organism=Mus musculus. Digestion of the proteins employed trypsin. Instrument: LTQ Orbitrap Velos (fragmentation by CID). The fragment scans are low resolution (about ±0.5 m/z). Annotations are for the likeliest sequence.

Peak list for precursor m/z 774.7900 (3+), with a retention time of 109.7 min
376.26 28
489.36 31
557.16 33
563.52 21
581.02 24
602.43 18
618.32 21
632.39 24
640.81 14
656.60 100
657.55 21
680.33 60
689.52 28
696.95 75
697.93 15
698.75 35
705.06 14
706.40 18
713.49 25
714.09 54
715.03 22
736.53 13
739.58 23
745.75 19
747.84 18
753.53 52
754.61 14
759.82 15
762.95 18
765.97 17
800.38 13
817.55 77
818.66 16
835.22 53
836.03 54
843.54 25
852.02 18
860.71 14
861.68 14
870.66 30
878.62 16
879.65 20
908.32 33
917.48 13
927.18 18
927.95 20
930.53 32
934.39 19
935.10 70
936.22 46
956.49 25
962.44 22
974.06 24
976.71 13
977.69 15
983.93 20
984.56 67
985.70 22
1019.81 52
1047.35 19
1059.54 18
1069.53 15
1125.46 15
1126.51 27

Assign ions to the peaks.
y1 376.26, y2 489.36, y3 602.43, y4 689.52, y5 817.55, y6 930.53, y7 1059.54, b6 843.54, b7 956.49, b8 1069.53, b10(2+) 632.39, b11(2+) 696.95, b12(2+) 753.53, b15(2+) 917.48, b16(2+) 974.06, b14-H2O(2+) or y14-H2O(2+) 852.02, y5+i 818.66

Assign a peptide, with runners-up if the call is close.
1. [TMT6plex]-DEQGALLLGHELQSLLK[TMT6plex] - 99%